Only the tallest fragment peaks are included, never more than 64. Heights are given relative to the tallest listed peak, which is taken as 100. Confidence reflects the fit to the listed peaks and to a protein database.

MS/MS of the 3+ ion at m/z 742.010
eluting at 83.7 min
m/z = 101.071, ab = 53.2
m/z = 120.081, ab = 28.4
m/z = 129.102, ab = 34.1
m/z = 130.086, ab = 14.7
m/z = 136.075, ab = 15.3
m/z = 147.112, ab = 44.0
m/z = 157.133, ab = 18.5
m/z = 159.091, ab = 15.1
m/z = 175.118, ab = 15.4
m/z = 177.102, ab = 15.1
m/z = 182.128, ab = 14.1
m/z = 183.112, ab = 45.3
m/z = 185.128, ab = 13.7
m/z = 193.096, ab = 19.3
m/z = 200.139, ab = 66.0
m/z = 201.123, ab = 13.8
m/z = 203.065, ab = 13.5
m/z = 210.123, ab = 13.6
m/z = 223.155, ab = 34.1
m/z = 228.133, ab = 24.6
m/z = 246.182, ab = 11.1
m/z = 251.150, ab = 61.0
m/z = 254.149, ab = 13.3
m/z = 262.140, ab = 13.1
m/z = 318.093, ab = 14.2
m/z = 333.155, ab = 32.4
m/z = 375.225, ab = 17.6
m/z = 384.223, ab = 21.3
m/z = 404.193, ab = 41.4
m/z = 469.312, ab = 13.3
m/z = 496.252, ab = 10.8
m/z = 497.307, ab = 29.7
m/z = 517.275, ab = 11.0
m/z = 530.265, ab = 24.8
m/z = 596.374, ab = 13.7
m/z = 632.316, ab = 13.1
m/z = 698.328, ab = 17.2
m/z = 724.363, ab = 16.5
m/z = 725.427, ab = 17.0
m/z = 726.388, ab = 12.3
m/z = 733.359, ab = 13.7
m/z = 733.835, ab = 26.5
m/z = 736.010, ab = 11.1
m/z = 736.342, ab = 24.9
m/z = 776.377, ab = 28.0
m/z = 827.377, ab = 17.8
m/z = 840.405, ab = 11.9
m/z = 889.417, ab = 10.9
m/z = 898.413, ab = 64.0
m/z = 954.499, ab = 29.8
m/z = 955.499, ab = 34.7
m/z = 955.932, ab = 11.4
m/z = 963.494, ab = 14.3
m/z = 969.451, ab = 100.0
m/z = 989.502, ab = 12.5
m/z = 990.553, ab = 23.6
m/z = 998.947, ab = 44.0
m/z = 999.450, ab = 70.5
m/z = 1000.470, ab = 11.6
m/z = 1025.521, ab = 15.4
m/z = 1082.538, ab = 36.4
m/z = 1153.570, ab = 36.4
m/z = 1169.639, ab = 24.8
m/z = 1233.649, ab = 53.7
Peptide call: QVSDDQAAEMVFRQEDLDK [90%]
Chemical formula: C92H146N26O36S
Precursor neutral mass: 2223.008 Da
Peaks accounted for: a1 101.071; imm(F) 120.081; y1-H2O 129.102; y1-NH3 130.086; y1 147.112; a2 200.139; b2-H2O 210.123; b2 228.133; y2 262.140; SDD internal 318.093; y3 375.225; precursor-H2O+++ 736.010; precursor-NH3+++ 736.342; y13++ 776.377; y14++ 840.405; y17++ 998.947; y17++ isotope 999.450

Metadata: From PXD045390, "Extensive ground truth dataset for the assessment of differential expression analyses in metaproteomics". Proteins were digested with trypsin. Instrument and fragmentation method: Orbitrap Exploris 480, HCD.